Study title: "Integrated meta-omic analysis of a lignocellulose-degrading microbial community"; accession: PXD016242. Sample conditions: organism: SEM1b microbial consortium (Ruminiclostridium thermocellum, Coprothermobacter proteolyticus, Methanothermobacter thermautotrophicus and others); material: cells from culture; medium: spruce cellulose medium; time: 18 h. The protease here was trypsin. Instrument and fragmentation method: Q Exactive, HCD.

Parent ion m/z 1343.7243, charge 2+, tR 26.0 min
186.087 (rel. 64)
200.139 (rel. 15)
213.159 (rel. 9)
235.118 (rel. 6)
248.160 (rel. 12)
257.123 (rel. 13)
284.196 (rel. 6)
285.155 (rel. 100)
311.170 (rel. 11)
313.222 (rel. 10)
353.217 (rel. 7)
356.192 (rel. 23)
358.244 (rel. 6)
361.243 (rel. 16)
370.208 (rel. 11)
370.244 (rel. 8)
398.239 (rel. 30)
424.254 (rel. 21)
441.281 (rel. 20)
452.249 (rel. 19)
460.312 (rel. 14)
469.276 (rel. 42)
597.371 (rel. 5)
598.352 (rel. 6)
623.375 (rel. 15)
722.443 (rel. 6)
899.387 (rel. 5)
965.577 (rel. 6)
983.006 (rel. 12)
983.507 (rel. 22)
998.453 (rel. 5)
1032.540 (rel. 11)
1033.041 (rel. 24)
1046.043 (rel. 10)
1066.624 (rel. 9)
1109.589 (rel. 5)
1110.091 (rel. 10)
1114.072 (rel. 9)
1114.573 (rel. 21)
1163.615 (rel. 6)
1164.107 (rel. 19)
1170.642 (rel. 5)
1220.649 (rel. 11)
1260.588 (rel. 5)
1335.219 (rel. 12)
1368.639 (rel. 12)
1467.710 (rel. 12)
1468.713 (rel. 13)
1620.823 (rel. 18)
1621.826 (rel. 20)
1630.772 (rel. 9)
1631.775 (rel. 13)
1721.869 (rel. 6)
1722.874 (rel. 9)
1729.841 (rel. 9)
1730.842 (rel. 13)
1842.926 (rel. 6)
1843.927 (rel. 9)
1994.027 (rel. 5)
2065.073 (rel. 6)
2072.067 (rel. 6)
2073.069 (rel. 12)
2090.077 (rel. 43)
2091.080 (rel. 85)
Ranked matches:
1. GQVLAKPGTITPHTN(+0.98)FTAEVYVLTK 0.90
Modifications: deamidation on N15 | Bonds covered: 13 of 24 | From protein: Elongation factor Tu (tuf, L7VVM9) | Residues: 298-322 | Neutral mass: 2685.434 Da
Fragment assignments: 248.160 (y2) | 361.243 (y3) | 460.312 (y4) | 623.375 (y5) | 722.443 (y6) | 1170.642 (y10) | 1620.823 (y14) | 1721.869 (y15) | 2090.077 (y19) | 1109.589 (y20++) | 186.087 (b2) | 285.155 (b3) | 398.239 (b4) | 469.276 (b5) | 597.371 (b6) | 965.577 (b10) | 1066.624 (b11) | 983.006 (b19++) | 1032.540 (b20++) | 1114.072 (b21++) | 1163.615 (b22++) | 2072.067 (y19-H2O) | 452.249 (b5-NH3) | 370.244 (a4) | 441.281 (a5) | 1335.219 (precursor-NH3++) | 200.139 (int(AK)) | 213.159 (int(VL)) | 235.118 (int(PH)) | 284.196 (int(VLA)) | 313.222 (int(LAK)) | 983.507 (b19++ isotope) | 1033.041 (b20++ isotope) | 1110.091 (y20++ isotope) | 1114.573 (b21++ isotope) | 1621.826 (y14 isotope) | 1722.874 (y15 isotope) | 2073.069 (y19-H2O isotope) | 2091.080 (y19 isotope)